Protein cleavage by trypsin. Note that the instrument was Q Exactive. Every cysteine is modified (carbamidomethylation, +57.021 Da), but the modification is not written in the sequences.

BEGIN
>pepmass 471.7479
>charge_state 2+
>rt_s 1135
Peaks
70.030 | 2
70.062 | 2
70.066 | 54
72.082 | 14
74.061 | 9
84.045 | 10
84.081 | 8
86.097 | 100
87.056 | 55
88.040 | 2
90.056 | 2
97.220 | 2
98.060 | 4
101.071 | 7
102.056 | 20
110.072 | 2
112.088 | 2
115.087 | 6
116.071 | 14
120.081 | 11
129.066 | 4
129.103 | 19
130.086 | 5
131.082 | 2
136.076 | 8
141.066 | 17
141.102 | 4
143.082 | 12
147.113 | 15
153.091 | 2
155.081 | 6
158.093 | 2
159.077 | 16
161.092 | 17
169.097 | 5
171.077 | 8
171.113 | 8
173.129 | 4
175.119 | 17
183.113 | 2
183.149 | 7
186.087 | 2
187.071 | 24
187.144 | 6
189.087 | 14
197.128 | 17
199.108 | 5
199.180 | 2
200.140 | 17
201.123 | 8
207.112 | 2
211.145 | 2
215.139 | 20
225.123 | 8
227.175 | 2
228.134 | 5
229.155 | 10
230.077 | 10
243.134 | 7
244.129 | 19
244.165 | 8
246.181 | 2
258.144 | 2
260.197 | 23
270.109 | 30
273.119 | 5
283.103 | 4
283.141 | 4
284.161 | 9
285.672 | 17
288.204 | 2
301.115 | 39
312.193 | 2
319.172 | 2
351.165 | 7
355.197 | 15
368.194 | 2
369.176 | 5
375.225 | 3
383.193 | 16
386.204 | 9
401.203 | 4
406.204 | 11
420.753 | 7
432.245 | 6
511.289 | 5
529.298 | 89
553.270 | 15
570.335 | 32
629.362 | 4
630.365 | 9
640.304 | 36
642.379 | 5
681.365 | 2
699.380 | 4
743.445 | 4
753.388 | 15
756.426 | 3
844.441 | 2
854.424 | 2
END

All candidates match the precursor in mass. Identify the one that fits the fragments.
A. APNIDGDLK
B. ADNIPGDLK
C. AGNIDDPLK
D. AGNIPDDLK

Candidate B.

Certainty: 99%
Labelled peaks: 70.066 immonium P, 84.081 immonium K-NH3, 86.097 immonium L/I, 87.056 immonium N, 88.040 immonium D, 129.103 y1-H2O, 130.086 y1-NH3, 147.113 y1, 159.077 a2, 187.071 b2, 260.197 y2, 270.109 internal PGD, 273.119 a3, 283.103 b3-H2O, 301.115 b3, 375.225 y3, 383.193 internal IPGD, 432.245 y4, 511.289 y5-H2O, 529.298 y5, 642.379 y6, 756.426 y7, 854.424 y8-NH3